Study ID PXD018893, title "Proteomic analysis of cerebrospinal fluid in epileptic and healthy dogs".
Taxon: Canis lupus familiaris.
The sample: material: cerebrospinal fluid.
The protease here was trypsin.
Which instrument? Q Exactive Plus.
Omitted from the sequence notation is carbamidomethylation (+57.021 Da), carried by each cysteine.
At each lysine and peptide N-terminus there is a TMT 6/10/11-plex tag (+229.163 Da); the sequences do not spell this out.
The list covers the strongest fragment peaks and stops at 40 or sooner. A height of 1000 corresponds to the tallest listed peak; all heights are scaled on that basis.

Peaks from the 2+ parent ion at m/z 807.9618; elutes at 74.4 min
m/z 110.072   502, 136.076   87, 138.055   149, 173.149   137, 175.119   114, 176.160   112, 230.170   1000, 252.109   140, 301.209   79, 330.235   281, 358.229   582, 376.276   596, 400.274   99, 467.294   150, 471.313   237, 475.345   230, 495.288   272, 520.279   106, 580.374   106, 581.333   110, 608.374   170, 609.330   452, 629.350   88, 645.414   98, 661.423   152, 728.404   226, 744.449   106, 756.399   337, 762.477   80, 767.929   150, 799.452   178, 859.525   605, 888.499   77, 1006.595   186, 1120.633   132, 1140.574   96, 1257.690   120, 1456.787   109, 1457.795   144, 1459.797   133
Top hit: QHNFPTWVK
Match probability: 99%
Molecular formula: C71[13C]8H117N17[15N]2O17; Error: +0.4 ppm; Intensity explained: 75%; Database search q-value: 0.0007; Neutral mass: 1613.909 Da; Order taken from the database: none
Assigned peaks: 376.276 = y1; 475.345 = y2; 661.423 = y3; 762.477 = y4; 859.525 = y5; 1006.595 = y6; 1120.633 = y7; 1257.690 = y8; 629.350 = y8^2+; 358.229 = b1; 495.288 = b2; 609.330 = b3; 756.399 = b4; 1140.574 = b7; 330.235 = a1; 467.294 = a2; 581.333 = a3; 728.404 = a4; 799.452 = precursor-NH3^2+; 252.109 = int(HN); 110.072 = H immonium; 230.170 = intact tag